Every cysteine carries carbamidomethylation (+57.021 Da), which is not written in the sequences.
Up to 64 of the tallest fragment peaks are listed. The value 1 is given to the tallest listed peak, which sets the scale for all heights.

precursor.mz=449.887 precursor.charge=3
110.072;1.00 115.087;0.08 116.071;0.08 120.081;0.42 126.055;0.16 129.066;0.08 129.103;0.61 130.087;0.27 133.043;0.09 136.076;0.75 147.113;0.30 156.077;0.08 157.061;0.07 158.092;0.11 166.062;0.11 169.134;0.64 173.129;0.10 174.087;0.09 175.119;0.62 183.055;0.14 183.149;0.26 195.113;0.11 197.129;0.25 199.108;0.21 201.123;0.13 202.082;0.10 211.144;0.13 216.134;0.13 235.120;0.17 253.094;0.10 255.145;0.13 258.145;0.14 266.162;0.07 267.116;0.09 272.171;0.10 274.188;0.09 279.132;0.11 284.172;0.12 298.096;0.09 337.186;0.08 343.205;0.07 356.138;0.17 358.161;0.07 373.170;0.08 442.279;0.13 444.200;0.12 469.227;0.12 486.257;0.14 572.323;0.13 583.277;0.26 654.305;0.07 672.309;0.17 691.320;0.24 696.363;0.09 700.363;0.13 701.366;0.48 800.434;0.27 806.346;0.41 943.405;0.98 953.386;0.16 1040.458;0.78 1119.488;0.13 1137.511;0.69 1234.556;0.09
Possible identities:
- LPPPHDNCLER (confidence 99%)
Elemental formula: C57H90N18O18S; Theoretical neutral mass: 1346.6401 Da; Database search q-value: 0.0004; Protein: SFRICE_008764 (SFRICE_008764, A0A2H1X0D5); Residues: 356-366
Fragment matches: 110.072 [imm. H], 133.043 [imm. C(cam)], 158.092 [y1-NH3], 175.119 [y1], 183.149 [a2], 211.144 [b2], 691.320 [y5], 806.346 [y6], 943.405 [y7], 1040.458 [y8], 1137.511 [y9], 1234.556 [y10]

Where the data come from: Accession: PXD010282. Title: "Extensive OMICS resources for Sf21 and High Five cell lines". Organisms in this study: Spodoptera frugiperda and Trichoplusia ni. The sample: strain: Sf21; material: cells; extract: tryptic peptides, high pH reversed-phase prefractionated; method: MaxQuant Andromeda peak list, HCD FTMS. Proteins were digested with trypsin. These are deconvoluted peaks, so an ion of higher charge, the precursor included, can appear at its 1+ m/z.